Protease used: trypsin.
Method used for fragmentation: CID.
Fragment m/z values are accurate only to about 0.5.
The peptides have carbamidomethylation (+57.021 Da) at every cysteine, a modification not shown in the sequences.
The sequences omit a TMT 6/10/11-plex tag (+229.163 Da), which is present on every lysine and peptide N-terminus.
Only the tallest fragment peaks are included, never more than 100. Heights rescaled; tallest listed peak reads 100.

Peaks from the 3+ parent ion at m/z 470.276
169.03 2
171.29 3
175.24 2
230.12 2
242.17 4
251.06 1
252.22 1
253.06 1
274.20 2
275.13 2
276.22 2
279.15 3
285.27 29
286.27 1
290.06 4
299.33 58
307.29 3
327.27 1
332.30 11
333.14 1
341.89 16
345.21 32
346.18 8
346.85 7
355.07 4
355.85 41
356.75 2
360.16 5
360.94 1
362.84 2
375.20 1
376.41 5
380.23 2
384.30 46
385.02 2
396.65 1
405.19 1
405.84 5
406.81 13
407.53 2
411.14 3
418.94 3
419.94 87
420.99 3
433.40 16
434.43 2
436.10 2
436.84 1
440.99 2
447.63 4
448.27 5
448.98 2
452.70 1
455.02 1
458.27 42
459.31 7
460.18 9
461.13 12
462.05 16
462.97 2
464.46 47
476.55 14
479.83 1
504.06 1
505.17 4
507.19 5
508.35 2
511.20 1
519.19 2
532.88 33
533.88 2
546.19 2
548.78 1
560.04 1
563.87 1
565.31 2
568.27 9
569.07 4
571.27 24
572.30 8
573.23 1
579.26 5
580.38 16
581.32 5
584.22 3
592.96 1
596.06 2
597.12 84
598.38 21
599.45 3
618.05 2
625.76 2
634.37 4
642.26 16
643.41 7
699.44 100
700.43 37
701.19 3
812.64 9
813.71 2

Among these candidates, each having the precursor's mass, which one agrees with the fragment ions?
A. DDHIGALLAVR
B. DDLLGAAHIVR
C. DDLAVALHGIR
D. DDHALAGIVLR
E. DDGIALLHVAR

Option A. The matched b and y ions number 21 for A, 9 for B, 7 for C, 12 for D and 7 for E.

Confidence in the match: 99%
Labelled peaks: 458.27 is y4, 571.27 is y5, 642.26 is y6, 699.44 is y7, 812.64 is y8, 406.81 is y8++, 460.18 is b2, 597.12 is b3, 299.33 is b3++, 384.30 is b5++, 419.94 is b6++, 476.55 is b7++, 568.27 is b9++, 579.26 is b3-H2O, 345.21 is y3 or b1, 355.85 is b4++ or y10+++, 532.88 is b8++ or y10++, 464.46 is parent-H2O+++, 459.31 is y4 iso1, 572.30 is y5 iso1, 643.41 is y6 iso1, 700.43 is y7 iso1, 813.71 is y8 iso1